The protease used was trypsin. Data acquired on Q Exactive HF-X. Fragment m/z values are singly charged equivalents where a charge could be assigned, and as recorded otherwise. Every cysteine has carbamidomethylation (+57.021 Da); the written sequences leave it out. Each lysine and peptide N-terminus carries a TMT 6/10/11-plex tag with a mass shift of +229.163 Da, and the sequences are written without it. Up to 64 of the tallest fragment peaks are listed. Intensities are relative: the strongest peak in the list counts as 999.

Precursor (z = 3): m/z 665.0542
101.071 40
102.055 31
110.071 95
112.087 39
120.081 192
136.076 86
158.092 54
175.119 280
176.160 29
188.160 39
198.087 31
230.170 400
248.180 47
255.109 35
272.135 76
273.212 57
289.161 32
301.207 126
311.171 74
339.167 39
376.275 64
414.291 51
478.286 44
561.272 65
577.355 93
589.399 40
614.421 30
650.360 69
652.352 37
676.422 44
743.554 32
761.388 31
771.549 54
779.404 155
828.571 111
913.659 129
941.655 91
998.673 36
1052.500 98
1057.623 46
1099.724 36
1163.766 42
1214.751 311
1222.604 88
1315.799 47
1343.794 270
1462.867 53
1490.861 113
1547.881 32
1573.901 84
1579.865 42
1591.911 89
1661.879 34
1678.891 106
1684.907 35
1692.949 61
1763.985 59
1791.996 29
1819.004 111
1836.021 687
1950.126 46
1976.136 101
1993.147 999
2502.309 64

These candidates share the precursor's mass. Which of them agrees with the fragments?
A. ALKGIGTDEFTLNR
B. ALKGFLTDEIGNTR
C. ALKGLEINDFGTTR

Option A: ALKGIGTDEFTLNR.

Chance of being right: 99%
Peak identities: y(1) 175.119, y(2) 289.161, y(5) 650.360, y(6) 779.404, y(9) 1052.500, y(11) 1222.604, y(12) 1579.865, y(13) 1692.949, b(1) 301.207, b(2) 414.291, b(3) 771.549, b(4) 828.571, b(5) 941.655, b(6) 998.673, b(7) 1099.724, b(8) 1214.751, b(9) 1343.794, b(10) 1490.861, b(11) 1591.911, y(1)-17 158.092, y(2)-17 272.135, y(6)-18 761.388, b(11)-18 1573.901, a(1) 273.212, a(3) 743.554, a(5) 913.659, a(9) 1315.799, a(10) 1462.867, p 1993.147, imm E 102.055, imm R-17 112.087, imm F 120.081, cleaved tag 230.170